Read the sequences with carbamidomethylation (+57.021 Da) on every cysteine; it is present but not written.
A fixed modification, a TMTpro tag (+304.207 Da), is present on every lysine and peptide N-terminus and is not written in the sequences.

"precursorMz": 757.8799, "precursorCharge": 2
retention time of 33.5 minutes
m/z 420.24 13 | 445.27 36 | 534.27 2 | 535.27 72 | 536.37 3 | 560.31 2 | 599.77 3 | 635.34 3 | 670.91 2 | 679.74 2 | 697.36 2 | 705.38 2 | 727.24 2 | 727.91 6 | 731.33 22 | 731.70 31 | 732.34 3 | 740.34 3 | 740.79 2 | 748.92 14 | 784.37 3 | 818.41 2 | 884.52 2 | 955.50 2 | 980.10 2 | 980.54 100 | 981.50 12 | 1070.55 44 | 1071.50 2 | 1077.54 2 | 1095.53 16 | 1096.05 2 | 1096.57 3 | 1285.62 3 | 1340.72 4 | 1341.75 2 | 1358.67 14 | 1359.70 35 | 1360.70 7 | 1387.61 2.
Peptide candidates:
  DDPVSHDGAAAR (99%)
PTMs: only the fixed ones
Formula: C56[13C]7H100N18[15N]2O23
Error: +0.4 ppm
Explained intensity: 75%
Bond coverage: 9 of 11
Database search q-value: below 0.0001
Protein: Oxidoreductase (KY5_6677, A0A291QJS7)
Organism: Streptomyces formicae
What each peak is:
| m/z | ion |
|---|---|
| 420.24 | b1 |
| 445.27 | y5 |
| 535.27 | b2 |
| 536.37 | b2 M+1 |
| 560.31 | y6 |
| 599.77 | b9++ |
| 635.34 | b10++ |
| 670.91 | b11++ |
| 697.36 | y7 |
| 731.33 | b4 |
| 748.92 | precursor-H2O++ |
| 784.37 | y8 |
| 818.41 | b5 |
| 955.50 | b6 |
| 980.54 | y10 |
| 981.50 | y10 M+1 |
| 1070.55 | b7 |
| 1071.50 | b7 M+1 |
| 1077.54 | y11-H2O |
| 1095.53 | y11 |
| 1340.72 | b11 |
| 1341.75 | b11 M+1 |

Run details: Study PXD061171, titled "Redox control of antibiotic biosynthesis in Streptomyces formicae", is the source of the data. Sample source (organism): Streptomyces formicae. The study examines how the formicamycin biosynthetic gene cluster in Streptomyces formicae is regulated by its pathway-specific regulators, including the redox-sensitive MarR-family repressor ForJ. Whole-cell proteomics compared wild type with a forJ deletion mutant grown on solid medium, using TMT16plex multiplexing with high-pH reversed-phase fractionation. The sample was digested using trypsin. For these measurements the instrument was Orbitrap Eclipse and fragmentation was done by CID. Fragment m/z values are accurate only to about 0.5.